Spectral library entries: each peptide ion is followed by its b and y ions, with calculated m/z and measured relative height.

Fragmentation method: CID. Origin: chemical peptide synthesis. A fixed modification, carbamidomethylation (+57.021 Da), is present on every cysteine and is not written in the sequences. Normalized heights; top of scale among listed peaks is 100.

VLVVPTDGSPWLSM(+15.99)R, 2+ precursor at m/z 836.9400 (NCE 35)
mass: 312.228; RelativeIntensity: 17; assignment: b3
mass: 322.154; RelativeIntensity: 1; assignment: y2
mass: 409.186; RelativeIntensity: 4; assignment: y3
mass: 411.297; RelativeIntensity: 18; assignment: b4
mass: 446.721; RelativeIntensity: 1; assignment: y7++
mass: 475.232; RelativeIntensity: 1; assignment: y8++
mass: 508.349; RelativeIntensity: 1; assignment: b5
mass: 522.270; RelativeIntensity: 2; assignment: y4
mass: 583.269; RelativeIntensity: 1; assignment: y10++
mass: 609.397; RelativeIntensity: 1; assignment: b6
mass: 631.795; RelativeIntensity: 71; assignment: y11++
mass: 681.330; RelativeIntensity: 19; assignment: y12++
mass: 708.350; RelativeIntensity: 1; assignment: y5
mass: 724.424; RelativeIntensity: 5; assignment: b7
mass: 730.864; RelativeIntensity: 7; assignment: y13++
mass: 781.445; RelativeIntensity: 2; assignment: b8
mass: 787.406; RelativeIntensity: 1; assignment: y14++
mass: 805.403; RelativeIntensity: 18; assignment: y6
mass: 868.477; RelativeIntensity: 6; assignment: b9
mass: 892.435; RelativeIntensity: 3; assignment: y7
mass: 949.456; RelativeIntensity: 10; assignment: y8
mass: 965.530; RelativeIntensity: 1; assignment: b10
mass: 1064.483; RelativeIntensity: 3; assignment: y9
mass: 1151.609; RelativeIntensity: 2; assignment: b11
mass: 1165.531; RelativeIntensity: 2; assignment: y10
mass: 1262.583; RelativeIntensity: 100; assignment: y11
mass: 1264.694; RelativeIntensity: 27; assignment: b12
mass: 1351.726; RelativeIntensity: 1; assignment: b13
mass: 1361.652; RelativeIntensity: 5; assignment: y12
mass: 1460.720; RelativeIntensity: 1; assignment: y13
mass: 1498.761; RelativeIntensity: 1; assignment: b14

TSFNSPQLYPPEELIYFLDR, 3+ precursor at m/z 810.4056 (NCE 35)
mass: 290.146; RelativeIntensity: 2; assignment: y2
mass: 336.155; RelativeIntensity: 1; assignment: b3
mass: 357.184; RelativeIntensity: 1; assignment: y5++
mass: 403.230; RelativeIntensity: 2; assignment: y3
mass: 413.727; RelativeIntensity: 1; assignment: y6++
mass: 450.198; RelativeIntensity: 1; assignment: b4
mass: 470.269; RelativeIntensity: 1; assignment: y7++
mass: 537.230; RelativeIntensity: 1; assignment: b5
mass: 550.298; RelativeIntensity: 10; assignment: y4
mass: 599.311; RelativeIntensity: 1; assignment: y9++
mass: 634.283; RelativeIntensity: 1; assignment: b6
mass: 647.838; RelativeIntensity: 1; assignment: y10++
mass: 696.364; RelativeIntensity: 100; assignment: y11++
mass: 713.362; RelativeIntensity: 21; assignment: y5
mass: 762.342; RelativeIntensity: 1; assignment: b7
mass: 777.896; RelativeIntensity: 6; assignment: y12++
mass: 826.446; RelativeIntensity: 9; assignment: y6
mass: 834.438; RelativeIntensity: 1; assignment: y13++
mass: 875.426; RelativeIntensity: 1; assignment: b8
mass: 898.467; RelativeIntensity: 1; assignment: y14++
mass: 939.530; RelativeIntensity: 3; assignment: y7
mass: 990.509; RelativeIntensity: 1; assignment: y16++
mass: 1038.489; RelativeIntensity: 13; assignment: b9
mass: 1047.531; RelativeIntensity: 1; assignment: y17++
mass: 1068.572; RelativeIntensity: 2; assignment: y8
mass: 1135.542; RelativeIntensity: 1; assignment: b10
mass: 1164.581; RelativeIntensity: 1; assignment: y19++
mass: 1197.615; RelativeIntensity: 1; assignment: y9
mass: 1294.668; RelativeIntensity: 4; assignment: y10
mass: 1361.637; RelativeIntensity: 1; assignment: b12
mass: 1391.721; RelativeIntensity: 5; assignment: y11
mass: 1490.680; RelativeIntensity: 1; assignment: b13
mass: 1554.784; RelativeIntensity: 1; assignment: y12
mass: 1603.764; RelativeIntensity: 1; assignment: b14
mass: 1667.868; RelativeIntensity: 1; assignment: y13
mass: 1716.848; RelativeIntensity: 1; assignment: b15

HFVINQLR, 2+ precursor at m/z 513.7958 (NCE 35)
mass: 175.119; RelativeIntensity: 2; assignment: y1
mass: 249.147; RelativeIntensity: 1; assignment: b4++
mass: 285.135; RelativeIntensity: 53; assignment: b2
mass: 288.203; RelativeIntensity: 1; assignment: y2
mass: 306.169; RelativeIntensity: 1; assignment: b5++
mass: 322.198; RelativeIntensity: 1; assignment: y5++
mass: 370.198; RelativeIntensity: 1; assignment: b6++
mass: 384.203; RelativeIntensity: 10; assignment: b3
mass: 416.262; RelativeIntensity: 1; assignment: y3
mass: 426.740; RelativeIntensity: 1; assignment: b7++
mass: 445.266; RelativeIntensity: 2; assignment: y7++
mass: 497.287; RelativeIntensity: 6; assignment: b4
mass: 530.305; RelativeIntensity: 10; assignment: y4
mass: 611.330; RelativeIntensity: 1; assignment: b5
mass: 643.389; RelativeIntensity: 33; assignment: y5
mass: 739.389; RelativeIntensity: 2; assignment: b6
mass: 742.457; RelativeIntensity: 100; assignment: y6
mass: 852.473; RelativeIntensity: 3; assignment: b7
mass: 889.525; RelativeIntensity: 38; assignment: y7

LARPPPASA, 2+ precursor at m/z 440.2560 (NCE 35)
mass: 177.087; RelativeIntensity: 17; assignment: y2
mass: 185.128; RelativeIntensity: 2; assignment: b2
mass: 219.645; RelativeIntensity: 1; assignment: b4++
mass: 248.124; RelativeIntensity: 1; assignment: y3
mass: 268.171; RelativeIntensity: 1; assignment: b5++
mass: 316.698; RelativeIntensity: 5; assignment: b6++
mass: 341.230; RelativeIntensity: 41; assignment: b3
mass: 345.177; RelativeIntensity: 2; assignment: y4
mass: 348.195; RelativeIntensity: 1; assignment: y7++
mass: 352.216; RelativeIntensity: 6; assignment: b7++
mass: 383.714; RelativeIntensity: 1; assignment: y8++
mass: 395.732; RelativeIntensity: 100; assignment: b8++
mass: 535.335; RelativeIntensity: 1; assignment: b5
mass: 539.282; RelativeIntensity: 37; assignment: y6
mass: 632.388; RelativeIntensity: 1; assignment: b6
mass: 695.383; RelativeIntensity: 6; assignment: y7
mass: 703.425; RelativeIntensity: 39; assignment: b7
mass: 766.421; RelativeIntensity: 1; assignment: y8
mass: 790.457; RelativeIntensity: 4; assignment: b8

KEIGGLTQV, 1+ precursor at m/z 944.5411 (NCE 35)
mass: 347.193; RelativeIntensity: 7; assignment: y3
mass: 371.229; RelativeIntensity: 8; assignment: b3
mass: 428.250; RelativeIntensity: 8; assignment: b4
mass: 460.277; RelativeIntensity: 1; assignment: y4
mass: 485.272; RelativeIntensity: 14; assignment: b5
mass: 517.298; RelativeIntensity: 2; assignment: y5
mass: 574.320; RelativeIntensity: 9; assignment: y6
mass: 598.356; RelativeIntensity: 74; assignment: b6
mass: 687.404; RelativeIntensity: 28; assignment: y7
mass: 699.404; RelativeIntensity: 64; assignment: b7
mass: 816.446; RelativeIntensity: 10; assignment: y8
mass: 827.462; RelativeIntensity: 100; assignment: b8

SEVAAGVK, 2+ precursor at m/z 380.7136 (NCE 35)
mass: 147.113; RelativeIntensity: 8; assignment: y1
mass: 217.082; RelativeIntensity: 55; assignment: b2
mass: 223.142; RelativeIntensity: 1; assignment: y5++
mass: 246.181; RelativeIntensity: 2; assignment: y2
mass: 303.203; RelativeIntensity: 45; assignment: y3
mass: 316.150; RelativeIntensity: 12; assignment: b3
mass: 337.198; RelativeIntensity: 6; assignment: y7++
mass: 374.240; RelativeIntensity: 20; assignment: y4
mass: 387.187; RelativeIntensity: 2; assignment: b4
mass: 445.277; RelativeIntensity: 34; assignment: y5
mass: 458.225; RelativeIntensity: 3; assignment: b5
mass: 515.246; RelativeIntensity: 2; assignment: b6
mass: 544.345; RelativeIntensity: 100; assignment: y6
mass: 614.314; RelativeIntensity: 7; assignment: b7
mass: 673.388; RelativeIntensity: 2; assignment: y7